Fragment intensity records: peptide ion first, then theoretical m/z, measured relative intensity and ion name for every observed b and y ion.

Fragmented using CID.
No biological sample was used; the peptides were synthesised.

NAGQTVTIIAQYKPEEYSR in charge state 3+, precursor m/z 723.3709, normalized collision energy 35
#1 m=213.111;h=1 y3(2+)
#2 m=243.109;h=2 b3
#3 m=262.151;h=1 y2
#4 m=342.153;h=1 y5(2+)
#5 m=371.167;h=3 b4
#6 m=390.680;h=1 y6(2+)
#7 m=425.214;h=2 y3
#8 m=472.215;h=2 b5
#9 m=536.259;h=4 y8(2+)
#10 m=554.257;h=3 y4
#11 m=571.283;h=3 b6
#12 m=600.288;h=2 y9(2+)
#13 m=635.807;h=4 y10(2+)
#14 m=672.331;h=2 b7
#15 m=683.299;h=3 y5
#16 m=692.349;h=8 y11(2+)
#17 m=743.407;h=1 b14(2+)
#18 m=748.891;h=7 y12(2+)
#19 m=780.352;h=4 y6
#20 m=785.415;h=1 b8
#21 m=799.415;h=37 y13(2+)
#22 m=848.949;h=23 y14(2+)
#23 m=872.449;h=1 b16(2+)
#24 m=898.499;h=1 b9
#25 m=899.473;h=54 y15(2+)
#26 m=908.447;h=1 y7
#27 m=963.502;h=20 y16(2+)
#28 m=969.536;h=1 b10
#29 m=992.013;h=100 y17(2+)
#30 m=997.497;h=2 b18(2+)
#31 m=1027.531;h=3 y18(2+)
#32 m=1071.510;h=1 y8
#33 m=1097.595;h=1 b11
#34 m=1199.569;h=1 y9
#35 m=1260.658;h=1 b12
#36 m=1270.606;h=1 y10
#37 m=1383.690;h=1 y11
#38 m=1388.753;h=1 b13

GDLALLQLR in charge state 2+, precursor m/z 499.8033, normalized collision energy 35
#1 m=173.056;h=1 b2
#2 m=175.119;h=8 y1
#3 m=265.176;h=1 y4(2+)
#4 m=286.140;h=18 b3
#5 m=288.203;h=32 y2
#6 m=321.719;h=1 y5(2+)
#7 m=357.177;h=29 b4
#8 m=357.237;h=29 y6(2+)
#9 m=413.779;h=20 y7(2+)
#10 m=416.262;h=55 y3
#11 m=470.261;h=67 b5
#12 m=471.293;h=16 y8(2+)
#13 m=529.346;h=100 y4
#14 m=583.345;h=44 b6
#15 m=642.430;h=66 y5
#16 m=711.404;h=23 b7
#17 m=713.467;h=29 y6
#18 m=824.488;h=15 b8
#19 m=826.551;h=2 y7

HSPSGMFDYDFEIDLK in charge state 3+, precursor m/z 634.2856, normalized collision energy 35
#1 m=188.116;h=1 y3(2+)
#2 m=205.095;h=4 b4(2+)
#3 m=225.098;h=2 b2
#4 m=260.197;h=17 y2
#5 m=299.126;h=3 b6(2+)
#6 m=309.179;h=1 y5(2+)
#7 m=322.151;h=2 b3
#8 m=372.660;h=15 b7(2+)
#9 m=375.224;h=67 y3
#10 m=382.713;h=9 y6(2+)
#11 m=409.183;h=6 b4
#12 m=430.174;h=11 b8(2+)
#13 m=440.227;h=2 y7(2+)
#14 m=466.204;h=10 b5
#15 m=488.308;h=48 y4
#16 m=511.705;h=58 b9(2+)
#17 m=521.758;h=27 y8(2+)
#18 m=569.219;h=46 b10(2+)
#19 m=579.272;h=29 y9(2+)
#20 m=597.245;h=93 b6
#21 m=617.350;h=81 y5
#22 m=642.753;h=11 b11(2+)
#23 m=652.806;h=50 y10(2+)
#24 m=707.274;h=71 b12(2+)
#25 m=718.326;h=7 y11(2+)
#26 m=744.313;h=24 b7
#27 m=763.816;h=66 b13(2+)
#28 m=764.419;h=100 y6
#29 m=790.353;h=6 y13(2+)
#30 m=821.330;h=48 b14(2+)
#31 m=838.879;h=10 y14(2+)
#32 m=859.340;h=60 b8
#33 m=877.872;h=42 b15(2+)
#34 m=879.446;h=73 y7
#35 m=882.395;h=7 y15(2+)
#36 m=1022.404;h=10 b9
#37 m=1042.509;h=20 y8
#38 m=1137.431;h=9 b10
#39 m=1157.536;h=16 y9
#40 m=1284.499;h=2 b11
#41 m=1304.604;h=1 y10
#42 m=1413.542;h=1 b12

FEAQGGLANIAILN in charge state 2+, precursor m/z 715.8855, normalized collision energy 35
#1 m=246.145;h=14 y2
#2 m=277.118;h=7 b2
#3 m=348.155;h=8 b3
#4 m=359.229;h=8 y3
#5 m=430.266;h=12 y4
#6 m=476.214;h=18 b4
#7 m=533.235;h=3 b5
#8 m=543.350;h=8 y5
#9 m=590.257;h=7 b6
#10 m=657.393;h=15 y6
#11 m=703.341;h=55 b7
#12 m=728.430;h=10 y7
#13 m=774.378;h=42 b8
#14 m=841.514;h=3 y8
#15 m=888.421;h=21 b9
#16 m=898.536;h=2 y9
#17 m=955.557;h=10 y10
#18 m=1001.505;h=60 b10
#19 m=1072.542;h=85 b11
#20 m=1083.616;h=5 y11
#21 m=1154.653;h=1 y12
#22 m=1185.626;h=100 b12
#23 m=1283.695;h=1 y13
#24 m=1298.710;h=4 b13

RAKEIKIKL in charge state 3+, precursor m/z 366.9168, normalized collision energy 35
#1 m=132.102;h=7 y1
#2 m=178.624;h=1 b3(2+)
#3 m=187.144;h=1 y3(2+)
#4 m=228.146;h=5 b2
#5 m=243.145;h=10 b4(2+)
#6 m=251.192;h=3 y4(2+)
#7 m=260.197;h=5 y2
#8 m=299.687;h=8 b5(2+)
#9 m=307.734;h=100 y5(2+)
#10 m=356.240;h=21 b3
#11 m=363.735;h=1 b6(2+)
#12 m=372.255;h=1 y6(2+)
#13 m=373.281;h=12 y3
#14 m=420.277;h=19 b7(2+)
#15 m=436.302;h=1 y7(2+)
#16 m=471.821;h=1 y8(2+)
#17 m=484.324;h=49 b8(2+)
#18 m=485.283;h=83 b4
#19 m=501.376;h=17 y4
#20 m=598.367;h=7 b5
#21 m=614.460;h=4 y5
#22 m=726.462;h=5 b6
#23 m=743.503;h=1 y6
#24 m=839.546;h=4 b7
#25 m=871.598;h=1 y7
#26 m=942.635;h=1 y8

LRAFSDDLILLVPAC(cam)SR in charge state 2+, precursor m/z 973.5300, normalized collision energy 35
#1 m=270.192;h=1 b2
#2 m=341.230;h=2 b3
#3 m=422.182;h=1 y3
#4 m=458.258;h=1 y8(2+)
#5 m=488.298;h=2 b4
#6 m=493.219;h=1 y4
#7 m=516.280;h=1 b9(2+)
#8 m=571.342;h=1 y10(2+)
#9 m=572.822;h=4 b10(2+)
#10 m=575.330;h=4 b5
#11 m=590.271;h=31 y5
#12 m=628.855;h=2 y11(2+)
#13 m=629.364;h=2 b11(2+)
#14 m=686.369;h=2 y12(2+)
#15 m=689.340;h=15 y6
#16 m=690.357;h=77 b6
#17 m=727.424;h=2 b13(2+)
#18 m=802.424;h=13 y7
#19 m=803.419;h=10 y14(2+)
#20 m=805.384;h=87 b7
#21 m=838.937;h=4 y15(2+)
#22 m=886.474;h=2 b16(2+)
#23 m=915.508;h=18 y8
#24 m=916.988;h=20 y16(2+)
#25 m=918.468;h=8 b8
#26 m=1028.592;h=7 y9
#27 m=1031.552;h=8 b9
#28 m=1141.676;h=60 y10
#29 m=1144.636;h=10 b10
#30 m=1256.703;h=43 y11
#31 m=1257.720;h=100 b11
#32 m=1356.789;h=16 b12
#33 m=1371.730;h=2 y12
#34 m=1453.841;h=1 b13
#35 m=1458.762;h=2 y13
#36 m=1524.878;h=1 b14
#37 m=1605.830;h=1 y14
#38 m=1676.868;h=3 y15
#39 m=1684.909;h=1 b15
#40 m=1771.941;h=1 b16
#41 m=1832.969;h=1 y16

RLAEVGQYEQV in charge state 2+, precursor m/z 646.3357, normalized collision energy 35
#1 m=246.145;h=13 y2
#2 m=270.192;h=2 b2
#3 m=285.174;h=1 b5(2+)
#4 m=341.230;h=10 b3
#5 m=375.187;h=4 y3
#6 m=459.246;h=4 b8(2+)
#7 m=470.272;h=18 b4
#8 m=523.767;h=28 b9(2+)
#9 m=538.251;h=22 y4
#10 m=569.341;h=38 b5
#11 m=587.796;h=100 b10(2+)
#12 m=626.362;h=6 b6
#13 m=666.309;h=1 y5
#14 m=723.331;h=17 y6
#15 m=754.421;h=35 b7
#16 m=822.399;h=9 y7
#17 m=917.484;h=26 b8
#18 m=951.442;h=7 y8
#19 m=1022.479;h=3 y9
#20 m=1046.526;h=35 b9
#21 m=1135.563;h=1 y10
#22 m=1174.585;h=2 b10

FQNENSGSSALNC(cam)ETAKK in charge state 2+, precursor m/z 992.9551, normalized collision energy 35
#1 m=346.245;h=5 y3
#2 m=390.177;h=4 b3
#3 m=447.293;h=19 y4
#4 m=519.220;h=17 b4
#5 m=576.335;h=18 y5
#6 m=604.801;h=11 y11(2+)
#7 m=633.263;h=6 b5
#8 m=633.311;h=6 y12(2+)
#9 m=720.295;h=10 b6
#10 m=733.849;h=9 y14(2+)
#11 m=736.366;h=36 y6
#12 m=777.316;h=8 b7
#13 m=798.370;h=17 y15(2+)
#14 m=850.409;h=99 y7
#15 m=855.392;h=99 y16(2+)
#16 m=864.348;h=12 b8
#17 m=919.421;h=4 y17(2+)
#18 m=919.902;h=14 b17(2+)
#19 m=951.380;h=8 b9
#20 m=963.493;h=69 y8
#21 m=1022.417;h=7 b10
#22 m=1034.530;h=39 y9
#23 m=1121.562;h=68 y10
#24 m=1135.501;h=17 b11
#25 m=1208.594;h=40 y11
#26 m=1249.544;h=17 b12
#27 m=1265.615;h=100 y12
#28 m=1352.647;h=82 y13
#29 m=1409.575;h=8 b13
#30 m=1466.690;h=61 y14
#31 m=1538.618;h=13 b14
#32 m=1595.733;h=15 y15
#33 m=1639.665;h=5 b15
#34 m=1709.776;h=20 y16
#35 m=1710.702;h=24 b16
#36 m=1838.797;h=6 b17

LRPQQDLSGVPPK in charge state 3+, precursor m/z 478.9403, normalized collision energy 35
#1 m=135.600;h=1 b2(2+)
#2 m=147.113;h=2 y1
#3 m=171.113;h=13 y3(2+)
#4 m=184.126;h=1 b3(2+)
#5 m=244.166;h=4 y2
#6 m=248.156;h=2 b4(2+)
#7 m=249.158;h=2 y5(2+)
#8 m=270.192;h=10 b2
#9 m=292.674;h=5 y6(2+)
#10 m=312.185;h=15 b5(2+)
#11 m=341.218;h=48 y3
#12 m=349.216;h=8 y7(2+)
#13 m=367.245;h=1 b3
#14 m=369.698;h=18 b6(2+)
#15 m=406.729;h=6 y8(2+)
#16 m=426.240;h=58 b7(2+)
#17 m=440.287;h=9 y4
#18 m=469.756;h=100 b8(2+)
#19 m=470.759;h=41 y9(2+)
#20 m=495.304;h=4 b4
#21 m=497.308;h=25 y5
#22 m=498.267;h=15 b9(2+)
#23 m=534.788;h=2 y10(2+)
#24 m=547.801;h=67 b10(2+)
#25 m=583.314;h=21 y11(2+)
#26 m=584.340;h=51 y6
#27 m=596.328;h=6 b11(2+)
#28 m=623.362;h=3 b5
#29 m=644.854;h=8 b12(2+)
#30 m=661.365;h=4 y12(2+)
#31 m=697.424;h=14 y7
#32 m=738.389;h=10 b6
#33 m=812.451;h=9 y8
#34 m=851.473;h=2 b7
#35 m=938.505;h=1 b8
#36 m=940.510;h=1 y9
#37 m=995.527;h=1 b9
#38 m=1094.595;h=1 b10

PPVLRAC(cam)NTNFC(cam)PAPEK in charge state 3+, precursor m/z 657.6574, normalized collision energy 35
#1 m=187.108;h=1 y3(2+)
#2 m=195.113;h=1 b2
#3 m=271.153;h=3 y5(2+)
#4 m=276.155;h=4 y2
#5 m=282.187;h=2 b5(2+)
#6 m=294.181;h=6 b3
#7 m=317.705;h=3 b6(2+)
#8 m=351.168;h=1 y6(2+)
#9 m=373.208;h=56 y3
#10 m=397.721;h=5 b7(2+)
#11 m=407.265;h=6 b4
#12 m=424.702;h=11 y7(2+)
#13 m=444.245;h=6 y4
#14 m=454.742;h=3 b8(2+)
#15 m=505.266;h=8 b9(2+)
#16 m=532.247;h=4 y9(2+)
#17 m=541.298;h=55 y5
#18 m=562.287;h=27 b10(2+)
#19 m=563.366;h=11 b5
#20 m=589.269;h=7 y10(2+)
#21 m=634.404;h=12 b6
#22 m=635.822;h=63 b11(2+)
#23 m=701.329;h=29 y6
#24 m=704.803;h=3 y12(2+)
#25 m=715.837;h=24 b12(2+)
#26 m=764.363;h=6 b13(2+)
#27 m=782.853;h=18 y13(2+)
#28 m=794.434;h=5 b7
#29 m=799.882;h=50 b14(2+)
#30 m=839.395;h=43 y14(2+)
#31 m=848.397;h=36 y7
#32 m=848.408;h=36 b15(2+)
#33 m=888.930;h=100 y15(2+)
#34 m=908.477;h=7 b8
#35 m=912.930;h=28 b16(2+)
#36 m=962.440;h=16 y8
#37 m=1009.525;h=4 b9
#38 m=1063.488;h=5 y9
#39 m=1123.568;h=7 b10
#40 m=1177.531;h=1 y10
#41 m=1270.636;h=6 b11
#42 m=1337.561;h=1 y11
#43 m=1408.598;h=1 y12
#44 m=1430.667;h=1 b12
#45 m=1598.757;h=1 b14

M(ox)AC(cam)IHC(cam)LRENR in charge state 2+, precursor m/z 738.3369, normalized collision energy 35
#1 m=219.080;h=1 b2
#2 m=289.162;h=76 y2
#3 m=315.130;h=6 b5(2+)
#4 m=344.198;h=1 y5(2+)
#5 m=379.110;h=7 b3
#6 m=418.204;h=17 y3
#7 m=492.743;h=14 y7(2+)
#8 m=549.285;h=13 y8(2+)
#9 m=574.306;h=6 y4
#10 m=594.260;h=6 b9(2+)
#11 m=629.253;h=34 b5
#12 m=629.301;h=34 y9(2+)
#13 m=651.281;h=10 b10(2+)
#14 m=664.819;h=24 y10(2+)
#15 m=687.390;h=8 y5
#16 m=789.284;h=5 b6
#17 m=847.420;h=5 y6
#18 m=902.368;h=7 b7
#19 m=984.479;h=14 y7
#20 m=1058.469;h=7 b8
#21 m=1097.563;h=4 y8
#22 m=1187.512;h=100 b9
#23 m=1301.555;h=25 b10
#24 m=1328.631;h=3 y10